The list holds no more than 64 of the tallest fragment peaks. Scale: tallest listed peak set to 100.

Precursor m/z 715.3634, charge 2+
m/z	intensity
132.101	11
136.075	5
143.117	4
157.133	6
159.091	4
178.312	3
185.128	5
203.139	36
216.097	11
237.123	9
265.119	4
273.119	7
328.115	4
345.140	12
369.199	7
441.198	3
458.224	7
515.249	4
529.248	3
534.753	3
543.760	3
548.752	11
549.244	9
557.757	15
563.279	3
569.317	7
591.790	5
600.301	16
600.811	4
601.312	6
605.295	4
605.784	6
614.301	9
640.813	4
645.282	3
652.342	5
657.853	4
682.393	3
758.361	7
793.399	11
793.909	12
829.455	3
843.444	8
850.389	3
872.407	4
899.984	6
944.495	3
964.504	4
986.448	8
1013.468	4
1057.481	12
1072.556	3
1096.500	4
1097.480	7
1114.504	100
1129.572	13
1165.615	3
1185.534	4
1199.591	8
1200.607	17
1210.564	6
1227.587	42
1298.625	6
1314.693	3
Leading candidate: TYGWHLNNAGIAL 0.99
Mods: none | Elemental formula: C66H96N18O18 | Calculated monoisotopic mass: 1428.7150 Da | Bond coverage: 9 of 12
Peak labels: {"132.101": "y1 +L", "203.139": "y2 +A", "1165.615": "y11", "265.119": "b2 +TY", "645.282": "b5 +GWH", "758.361": "b6 +L", "872.407": "b7 +N", "986.448": "b8 +N", "1057.481": "b9 +A", "529.248": "b9²⁺", "1114.504": "b10 +G", "557.757": "b10²⁺", "1227.587": "b11 +I", "614.301": "b11²⁺", "1298.625": "b12 +A", "185.128": "y2-H2O", "1096.500": "b10-H2O", "1097.480": "b10-NH3", "548.752": "b10-H2O²⁺", "549.244": "b10-NH3²⁺", "1210.564": "b11-NH3", "605.295": "b11-H2O²⁺", "605.784": "b11-NH3²⁺", "640.813": "b12-H2O²⁺", "237.123": "a2", "1199.591": "a11", "136.075": "immonium Y", "159.091": "immonium W"}

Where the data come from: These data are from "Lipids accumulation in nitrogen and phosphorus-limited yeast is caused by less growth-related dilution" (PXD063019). The study covers Yarrowia lipolytica and Rhodotorula toruloides. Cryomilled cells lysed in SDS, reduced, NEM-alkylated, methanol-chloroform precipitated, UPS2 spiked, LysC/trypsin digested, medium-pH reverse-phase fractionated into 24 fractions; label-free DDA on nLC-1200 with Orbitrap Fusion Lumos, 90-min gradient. Recorded for this sample: strain: IFO0880; material: cells; method: label-free data-dependent acquisition, Orbitrap Fusion Lumos. Enzyme: trypsin. Fragmented using HCD.